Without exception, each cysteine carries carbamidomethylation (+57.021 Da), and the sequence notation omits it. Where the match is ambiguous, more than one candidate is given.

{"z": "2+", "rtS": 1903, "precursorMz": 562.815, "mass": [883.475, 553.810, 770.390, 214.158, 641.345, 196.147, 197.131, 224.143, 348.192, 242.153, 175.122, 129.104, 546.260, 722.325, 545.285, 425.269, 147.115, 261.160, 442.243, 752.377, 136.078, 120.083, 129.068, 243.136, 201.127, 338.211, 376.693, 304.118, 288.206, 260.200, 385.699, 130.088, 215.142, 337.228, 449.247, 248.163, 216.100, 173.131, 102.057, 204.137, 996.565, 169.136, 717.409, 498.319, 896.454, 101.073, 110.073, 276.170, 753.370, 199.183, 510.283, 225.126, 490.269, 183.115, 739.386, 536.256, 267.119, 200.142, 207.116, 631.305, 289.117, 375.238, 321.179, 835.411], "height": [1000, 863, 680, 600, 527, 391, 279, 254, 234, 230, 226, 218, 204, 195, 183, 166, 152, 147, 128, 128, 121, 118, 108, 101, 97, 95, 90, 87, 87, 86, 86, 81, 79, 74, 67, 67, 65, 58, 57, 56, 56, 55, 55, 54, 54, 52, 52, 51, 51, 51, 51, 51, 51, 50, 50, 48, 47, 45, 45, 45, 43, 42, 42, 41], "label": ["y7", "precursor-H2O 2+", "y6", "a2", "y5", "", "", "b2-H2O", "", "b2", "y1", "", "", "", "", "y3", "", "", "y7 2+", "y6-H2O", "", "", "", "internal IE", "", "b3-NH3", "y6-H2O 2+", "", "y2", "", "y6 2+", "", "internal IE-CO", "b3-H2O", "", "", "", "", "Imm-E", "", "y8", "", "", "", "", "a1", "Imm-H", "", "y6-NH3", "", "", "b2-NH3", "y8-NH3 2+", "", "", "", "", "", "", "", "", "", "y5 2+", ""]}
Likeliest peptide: QIIESEHLR
Confidence: 99%
Next best: none
Modified residues: none
Molecular formula: C48H81N15O16
Explained intensity: 60%
Species: Carnobacterium maltaromaticum
Residues the ladder does not order: S5-E6

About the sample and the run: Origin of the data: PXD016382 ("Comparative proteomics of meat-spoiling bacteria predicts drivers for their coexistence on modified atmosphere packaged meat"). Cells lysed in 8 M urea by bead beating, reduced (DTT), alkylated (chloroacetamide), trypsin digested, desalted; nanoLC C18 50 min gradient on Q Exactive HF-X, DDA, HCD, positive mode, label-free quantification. The sample: material: bacterial cells; medium: meat simulation medium; time: exponential growth phase. The peptides result from digestion with trypsin. Fragmentation by HCD; spectra measured on Q Exactive HF-X.